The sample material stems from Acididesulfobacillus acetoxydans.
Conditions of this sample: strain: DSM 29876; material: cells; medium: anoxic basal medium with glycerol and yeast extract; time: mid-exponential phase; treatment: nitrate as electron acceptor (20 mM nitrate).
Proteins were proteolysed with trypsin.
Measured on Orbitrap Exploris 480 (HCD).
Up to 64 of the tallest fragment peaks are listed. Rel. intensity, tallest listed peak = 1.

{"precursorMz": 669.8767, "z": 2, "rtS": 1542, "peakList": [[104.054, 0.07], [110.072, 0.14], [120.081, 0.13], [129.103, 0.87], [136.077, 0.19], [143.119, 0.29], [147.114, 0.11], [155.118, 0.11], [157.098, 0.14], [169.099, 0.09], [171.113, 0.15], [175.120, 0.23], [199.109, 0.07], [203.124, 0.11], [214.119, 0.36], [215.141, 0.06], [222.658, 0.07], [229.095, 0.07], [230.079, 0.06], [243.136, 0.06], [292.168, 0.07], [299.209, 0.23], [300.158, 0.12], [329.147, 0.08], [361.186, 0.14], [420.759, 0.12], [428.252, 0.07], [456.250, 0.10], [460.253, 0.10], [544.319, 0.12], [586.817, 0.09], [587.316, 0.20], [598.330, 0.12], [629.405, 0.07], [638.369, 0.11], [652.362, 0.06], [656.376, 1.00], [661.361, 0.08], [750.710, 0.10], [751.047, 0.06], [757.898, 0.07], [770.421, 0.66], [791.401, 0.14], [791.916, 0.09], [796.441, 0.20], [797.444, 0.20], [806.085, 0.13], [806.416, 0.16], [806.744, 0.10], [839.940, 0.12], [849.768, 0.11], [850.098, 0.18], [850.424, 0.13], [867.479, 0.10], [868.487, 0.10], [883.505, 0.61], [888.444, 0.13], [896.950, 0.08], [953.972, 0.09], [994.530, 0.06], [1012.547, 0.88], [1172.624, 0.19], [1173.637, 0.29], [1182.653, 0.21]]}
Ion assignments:
175.12: y1 +R
361.19: y3 +AD
460.25: y4 +V
656.38: y6 +PV
770.42: y7 +N
883.51: y8 +L
1012.55: y9 +E
1182.65: y11 +GI
157.10: b2 +GV
214.12: b3 +G
456.25: b5 +IE
638.37: y6-H2O
994.53: y9-H2O
129.10: a2
428.25: a5
661.36: parent-NH3^2+
143.12: internal-GI-CO
171.11: internal-GI
215.14: internal-IE-CO
243.14: internal-IE
300.16: internal-GIE
Peptide: GVGIELNPVVADR
Certainty: 99%
Chemical formula: C58H99N17O19
Calculated monoisotopic mass: 1337.7303 Da
Error: +6.4 ppm
Explained intensity: 55%
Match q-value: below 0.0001
Taxon: Acididesulfobacillus acetoxydans
Residues the ladder does not order: G1-V2, P8-V9, A11-D12